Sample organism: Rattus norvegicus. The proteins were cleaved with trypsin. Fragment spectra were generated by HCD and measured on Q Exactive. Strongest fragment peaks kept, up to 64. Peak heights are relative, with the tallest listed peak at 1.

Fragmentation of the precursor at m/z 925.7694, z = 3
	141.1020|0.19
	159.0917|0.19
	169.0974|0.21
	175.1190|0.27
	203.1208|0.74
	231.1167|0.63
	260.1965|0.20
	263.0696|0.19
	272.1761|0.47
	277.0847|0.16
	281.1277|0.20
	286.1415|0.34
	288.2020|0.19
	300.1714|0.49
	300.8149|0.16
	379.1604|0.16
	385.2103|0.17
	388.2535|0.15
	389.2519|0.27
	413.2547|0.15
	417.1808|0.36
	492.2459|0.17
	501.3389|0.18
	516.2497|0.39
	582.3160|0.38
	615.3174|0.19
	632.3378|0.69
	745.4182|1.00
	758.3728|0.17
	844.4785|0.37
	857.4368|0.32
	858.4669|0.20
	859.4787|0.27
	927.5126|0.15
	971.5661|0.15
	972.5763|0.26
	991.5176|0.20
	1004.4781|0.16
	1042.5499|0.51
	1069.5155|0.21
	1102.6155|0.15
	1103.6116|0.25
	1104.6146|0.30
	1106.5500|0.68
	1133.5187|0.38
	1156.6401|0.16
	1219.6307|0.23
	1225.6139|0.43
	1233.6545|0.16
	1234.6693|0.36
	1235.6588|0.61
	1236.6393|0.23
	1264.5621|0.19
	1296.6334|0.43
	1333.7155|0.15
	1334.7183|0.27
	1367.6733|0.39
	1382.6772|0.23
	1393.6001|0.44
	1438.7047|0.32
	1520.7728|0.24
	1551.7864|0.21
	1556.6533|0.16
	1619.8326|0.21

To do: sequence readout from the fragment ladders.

The precursor at m/z 925.7694, charge 3+, has a neutral mass of 2774.286 Da.

y series, reading in from the C-terminus, initial value water plus a proton (19.018):
y1 175.1190: +156.1012 = R
y2 288.2020: +113.0830 = L/I
y3 389.2519: +101.0499 = T
y5 632.3378: +243.0859 = tentatively D + Q, or E + N, or G + W, order unknown
y6 745.4182: +113.0804 = L/I
y7 844.4785: +99.0603 = V
y8 991.5176: +147.0391 = M(+15.99)
y9 1106.5500: +115.0324 = D
y10 1219.6307: +113.0807 = L/I
y11 1382.6772: +163.0465 = Y
Remaining mass between the last y ion and MH+: 1392.62 = an unresolved gap

Stepping through the b ions from the N-terminus, beginning from a proton (1.007):
b2 169.0974: +168.0901 = tentatively A + P, order unknown
b? 758.3728: +589.2754 = an unresolved gap
b? 857.4368: +99.0640 = V
b? 1004.4781: +147.0413 = M(+15.99)
b? 1133.5187: +129.0406 = E
b? 1264.5621: +131.0434 = M
b? 1393.6001: +129.0380 = E
b? 1556.6533: +163.0532 = Y

Combined: <gap 168.0901><gap 589.2754>VM(ox)EMEYLDM(ox)VL<gap 243.0859>TLR. These steps give only the mass of each gap. Mass does not tell L from I, so L stands for either.

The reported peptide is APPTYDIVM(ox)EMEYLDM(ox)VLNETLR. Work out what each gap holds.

168.0901 Da is AP, whose residues add up to 168.090.
589.2754 Da is PTYDI, whose residues add up to 589.275.
243.0859 Da is NE, whose residues add up to 243.086.
The whole peptide comes to 2774.285 Da, against 2774.286 measured.

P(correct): 0.98
Identified fragments: a2 = 141.1020, b2 = 169.0974, y1 = 175.1190, y2 = 288.2020, y3 = 389.2519, y5-NH3 = 615.3174, y5 = 632.3378, y6 = 745.4182, b7 = 758.3728, y7 = 844.4785, b8 = 857.4368, y8 = 991.5176, b9 = 1004.4781, y9-CH4SO = 1042.5499, b10-CH4SO = 1069.5155, y9 = 1106.5500, b10 = 1133.5187, y10 = 1219.6307, b11 = 1264.5621, y11 = 1382.6772, b12 = 1393.6001, b13 = 1556.6533